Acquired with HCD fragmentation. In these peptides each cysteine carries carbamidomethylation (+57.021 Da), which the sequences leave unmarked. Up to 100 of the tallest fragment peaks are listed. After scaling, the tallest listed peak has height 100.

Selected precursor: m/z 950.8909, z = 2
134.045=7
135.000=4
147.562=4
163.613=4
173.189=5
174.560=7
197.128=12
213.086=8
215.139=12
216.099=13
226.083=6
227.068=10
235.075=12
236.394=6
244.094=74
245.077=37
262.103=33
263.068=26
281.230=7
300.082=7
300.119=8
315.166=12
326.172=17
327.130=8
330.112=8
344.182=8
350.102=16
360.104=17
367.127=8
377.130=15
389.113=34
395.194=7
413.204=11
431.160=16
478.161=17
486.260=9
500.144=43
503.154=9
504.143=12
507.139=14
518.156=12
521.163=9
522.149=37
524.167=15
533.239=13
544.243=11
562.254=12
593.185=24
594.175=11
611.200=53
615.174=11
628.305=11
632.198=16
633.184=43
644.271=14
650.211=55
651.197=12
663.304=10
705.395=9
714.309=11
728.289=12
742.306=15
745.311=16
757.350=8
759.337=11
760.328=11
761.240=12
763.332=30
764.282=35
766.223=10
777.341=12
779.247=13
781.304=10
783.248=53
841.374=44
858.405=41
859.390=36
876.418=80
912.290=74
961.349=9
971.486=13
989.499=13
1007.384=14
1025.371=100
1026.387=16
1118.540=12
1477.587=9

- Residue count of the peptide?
  Residue count: 17.

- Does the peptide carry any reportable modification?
  Yes: oxidation on M14.

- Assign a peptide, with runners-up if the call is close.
  LTESMTNVLEGDSM[+15.9949]DQD - confident

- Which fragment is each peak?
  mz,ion
134.045,y(1)
262.103,y(2)
377.130,y(3)
524.167,y(4)
611.200,y(5)
783.248,y(7)
912.290,y(8)
1025.371,y(9)
215.139,b(2)
344.182,b(3)
562.254,b(5)
663.304,b(6)
777.341,b(7)
876.418,b(8)
989.499,b(9)
1118.540,b(10)
244.094,y(2)-H2O
245.077,y(2)-NH3
360.104,y(3)-NH3
507.139,y(4)-NH3
593.185,y(5)-H2O
594.175,y(5)-NH3
766.223,y(7)-NH3
197.128,b(2)-H2O
326.172,b(3)-H2O
413.204,b(4)-H2O
544.243,b(5)-H2O
759.337,b(7)-H2O
858.405,b(8)-H2O
859.390,b(8)-NH3
971.486,b(9)-H2O
216.099,internal TN
235.075,internal SM[+15.9949]
263.068,internal M[+15.9949]D
315.166,internal TNV
350.102,internal DSM[+15.9949]
478.161,internal SM[+15.9949]DQ

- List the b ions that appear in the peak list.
  b2, b3, b5, b6, b7, b8, b9 and b10.